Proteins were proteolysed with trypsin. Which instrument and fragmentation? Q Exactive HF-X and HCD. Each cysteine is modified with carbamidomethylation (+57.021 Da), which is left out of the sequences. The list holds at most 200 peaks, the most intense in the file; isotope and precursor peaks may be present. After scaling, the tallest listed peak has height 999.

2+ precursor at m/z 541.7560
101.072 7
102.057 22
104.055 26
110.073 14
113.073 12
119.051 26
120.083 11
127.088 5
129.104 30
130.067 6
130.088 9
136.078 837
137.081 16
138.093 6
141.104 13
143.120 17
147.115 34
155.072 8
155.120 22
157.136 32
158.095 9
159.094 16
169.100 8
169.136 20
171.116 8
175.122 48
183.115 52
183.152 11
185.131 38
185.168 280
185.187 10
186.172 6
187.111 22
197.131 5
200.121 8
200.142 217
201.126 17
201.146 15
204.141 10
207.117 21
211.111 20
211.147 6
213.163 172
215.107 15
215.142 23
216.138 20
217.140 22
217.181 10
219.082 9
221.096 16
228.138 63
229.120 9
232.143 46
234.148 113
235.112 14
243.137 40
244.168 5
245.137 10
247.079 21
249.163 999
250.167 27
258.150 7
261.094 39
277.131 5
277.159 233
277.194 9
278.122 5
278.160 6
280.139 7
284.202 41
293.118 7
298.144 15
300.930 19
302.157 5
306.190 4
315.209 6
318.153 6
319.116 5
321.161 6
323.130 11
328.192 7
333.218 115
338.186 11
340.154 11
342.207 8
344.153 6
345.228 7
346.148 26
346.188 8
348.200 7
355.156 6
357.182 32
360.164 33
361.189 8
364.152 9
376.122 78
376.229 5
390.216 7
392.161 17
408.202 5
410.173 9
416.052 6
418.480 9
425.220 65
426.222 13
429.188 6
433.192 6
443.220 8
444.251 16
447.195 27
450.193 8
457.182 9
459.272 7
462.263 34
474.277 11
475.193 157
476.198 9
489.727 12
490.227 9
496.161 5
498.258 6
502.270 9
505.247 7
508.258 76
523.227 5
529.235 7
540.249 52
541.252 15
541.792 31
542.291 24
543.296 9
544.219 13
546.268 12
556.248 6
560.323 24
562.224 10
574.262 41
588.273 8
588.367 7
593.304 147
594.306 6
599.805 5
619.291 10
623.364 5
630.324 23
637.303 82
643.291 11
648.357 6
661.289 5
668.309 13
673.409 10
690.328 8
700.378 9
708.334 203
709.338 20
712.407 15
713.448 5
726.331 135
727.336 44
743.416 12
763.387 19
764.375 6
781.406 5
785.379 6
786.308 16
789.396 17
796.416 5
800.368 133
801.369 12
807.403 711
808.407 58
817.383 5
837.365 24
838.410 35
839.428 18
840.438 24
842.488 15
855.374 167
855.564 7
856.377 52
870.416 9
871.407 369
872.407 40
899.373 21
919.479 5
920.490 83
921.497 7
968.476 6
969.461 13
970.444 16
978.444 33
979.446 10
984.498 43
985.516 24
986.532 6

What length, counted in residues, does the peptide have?
Number of residues: 8.

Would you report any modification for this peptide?
Modifications to report: none.

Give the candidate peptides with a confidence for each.
NLEWDSYR
Confidence: 98%

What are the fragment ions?
175.122 [y1], 338.186 [y2], 425.220 [y3], 726.331 [y5], 855.374 [y6], 228.138 [b2], 357.182 [b3], 158.095 [y1-17], 321.161 [y2-17], 523.227 [y4-17], 355.156 [y5-17^2], 837.365 [y6-18], 211.111 [b2-17], 340.154 [b3-17], 200.142 [a2], 102.057 [immonium E], 136.078 [immonium Y], 159.094 [immonium W], 137.081 [immonium Y M+1], 201.146 [a2 M+1], 426.222 [y3 M+1], 727.336 [y5 M+1], 856.377 [y6 M+1]
Further peaks fit a co-eluting peptide: VLAYEFEGR (2+, m/z 542.29): 213.163 [b2], 232.143 [y2], 284.202 [b3], 361.189 [y3], 508.258 [y4], 637.303 [y5], 800.368 [y6], 871.407 [y7], 984.498 [y8]